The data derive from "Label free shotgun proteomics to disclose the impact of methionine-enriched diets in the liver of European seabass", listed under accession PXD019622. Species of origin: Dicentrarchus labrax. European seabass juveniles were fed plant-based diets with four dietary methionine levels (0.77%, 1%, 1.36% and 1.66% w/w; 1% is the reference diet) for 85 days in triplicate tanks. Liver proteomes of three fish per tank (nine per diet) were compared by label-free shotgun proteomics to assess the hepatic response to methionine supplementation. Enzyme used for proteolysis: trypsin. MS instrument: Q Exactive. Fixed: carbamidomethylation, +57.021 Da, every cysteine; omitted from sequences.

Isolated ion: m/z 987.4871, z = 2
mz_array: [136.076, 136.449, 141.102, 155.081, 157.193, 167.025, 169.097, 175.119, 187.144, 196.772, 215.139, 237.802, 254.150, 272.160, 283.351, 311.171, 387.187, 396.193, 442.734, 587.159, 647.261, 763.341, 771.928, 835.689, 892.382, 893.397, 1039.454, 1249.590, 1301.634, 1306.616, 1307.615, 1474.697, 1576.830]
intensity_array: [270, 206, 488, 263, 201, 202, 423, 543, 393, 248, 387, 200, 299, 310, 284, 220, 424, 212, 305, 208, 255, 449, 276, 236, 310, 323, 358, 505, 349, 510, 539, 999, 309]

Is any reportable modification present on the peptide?
Nope.

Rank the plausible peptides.
1. ITGLDPAGPLFEGMSPTDR - 99%

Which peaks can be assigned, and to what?
175.119 y1, 763.341 y7, 892.382 y8, 1039.454 y9, 1249.590 y11, 1306.616 y12, 1474.697 y14, 215.139 b2, 272.160 b3, 254.150 b3-H2O, 187.144 a2, 141.102 int. PA-CO, 155.081 int. GP, 169.097 int. PA, 387.187 int. TGLD, 1307.615 y12+i

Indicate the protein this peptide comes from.
Hepatic triacylglycerol lipase (lipca, A0A8P4GMC1), residues 184 to 202.

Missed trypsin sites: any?
No missed cleavages.

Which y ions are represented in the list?
y1, y7, y8, y9, y11, y12 and y14.

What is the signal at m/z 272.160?
m/z 272.160, ion b3, the first 3 residues (ITG), charge 1+.